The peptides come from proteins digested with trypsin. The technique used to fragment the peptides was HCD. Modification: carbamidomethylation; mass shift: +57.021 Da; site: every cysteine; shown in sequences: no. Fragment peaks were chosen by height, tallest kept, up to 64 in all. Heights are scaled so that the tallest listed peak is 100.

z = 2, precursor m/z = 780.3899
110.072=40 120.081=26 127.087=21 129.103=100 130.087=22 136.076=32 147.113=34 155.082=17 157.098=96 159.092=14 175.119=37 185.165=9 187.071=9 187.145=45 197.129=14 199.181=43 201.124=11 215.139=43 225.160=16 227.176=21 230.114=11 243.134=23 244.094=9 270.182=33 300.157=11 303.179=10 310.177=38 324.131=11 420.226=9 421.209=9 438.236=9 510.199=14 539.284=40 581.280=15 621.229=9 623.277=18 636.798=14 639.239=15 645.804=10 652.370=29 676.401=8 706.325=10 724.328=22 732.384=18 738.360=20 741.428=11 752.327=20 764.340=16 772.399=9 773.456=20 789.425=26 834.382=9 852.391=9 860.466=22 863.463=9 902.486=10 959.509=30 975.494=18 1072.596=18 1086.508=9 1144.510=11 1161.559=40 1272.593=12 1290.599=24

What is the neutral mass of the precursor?
Take the m/z, subtract 1.00728, multiply what remains by 2, and you get 1558.765 Da.

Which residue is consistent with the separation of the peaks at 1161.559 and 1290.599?
The two peaks differ by 129.040; this matches glutamate (E), residue mass 129.043.

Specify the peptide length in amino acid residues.
13 residues.

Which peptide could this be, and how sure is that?
[Carbamyl]-LLEGEDAHLTQYK - 0.99

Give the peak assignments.
110.072 imm(H), 129.103 a1, 130.087 y1-NH3, 136.076 imm(Y), 147.113 y1, 157.098 b1, 187.071 EG internal, 187.145 LT-CO internal, 197.129 LT-H2O internal, 215.139 LT internal, 230.114 TQ internal, 243.134 LE internal, 270.182 b2, 300.157 LEG internal, 310.177 y2, 324.131 DAH internal, 420.226 y3-H2O, 421.209 y3-NH3, 438.236 y3, 539.284 y4, 581.280 y10²⁺, 636.798 y11-H2O²⁺, 645.804 y11²⁺, 652.370 y5, 772.399 y6-NH3, 789.425 y6, 860.466 y7, 975.494 y8, 1161.559 y10, 1272.593 y11-H2O, 1290.599 y11

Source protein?
Keratin, type I cytoskeletal 17 (KRT17, Q04695), residues 387 to 399.

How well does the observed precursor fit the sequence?
The theoretical value, m/z 780.3886, yields a relative error of +1.6 ppm.